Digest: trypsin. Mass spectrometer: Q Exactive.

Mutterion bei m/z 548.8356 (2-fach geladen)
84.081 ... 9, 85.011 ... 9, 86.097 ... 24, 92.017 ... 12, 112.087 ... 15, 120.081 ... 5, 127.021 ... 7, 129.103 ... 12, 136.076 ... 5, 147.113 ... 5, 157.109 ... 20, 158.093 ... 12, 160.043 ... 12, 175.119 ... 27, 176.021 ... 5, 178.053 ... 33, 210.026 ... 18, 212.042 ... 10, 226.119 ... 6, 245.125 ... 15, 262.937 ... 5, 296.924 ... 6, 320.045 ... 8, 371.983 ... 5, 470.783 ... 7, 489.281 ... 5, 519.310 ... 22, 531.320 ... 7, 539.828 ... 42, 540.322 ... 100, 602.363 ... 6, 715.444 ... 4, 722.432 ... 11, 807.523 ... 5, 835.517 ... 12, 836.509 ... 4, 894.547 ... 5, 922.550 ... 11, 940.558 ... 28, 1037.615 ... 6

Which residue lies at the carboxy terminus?
Arginine (R)

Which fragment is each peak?
y1 175.119
y5 489.281
y6 602.363
y7 715.444
y9 940.558
y9 2+ 470.783
b7 722.432
b8 835.517
b9 922.550
y1-H2O 157.109
y1-NH3 158.093
y2-NH3 245.125
a8 807.523
prec-H2O 2+ 539.828
prec-NH3 2+ 540.322
int. PQ 226.119
L/I immonium 86.097
R-NH3 immonium 112.087

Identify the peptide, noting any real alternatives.
  RPQILGGLSR | 99%

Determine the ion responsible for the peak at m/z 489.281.
The signal at m/z 489.281 is annotated y5: the last 5 residues (GGLSR), charge 1+.

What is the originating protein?
Vitellogenin-3 (Yp3, P06607), residues 281 to 290; number of other genes with the same peptide: 1.

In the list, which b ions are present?
b7, b8 and b9.

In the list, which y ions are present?
y1, y5, y6, y7 and y9.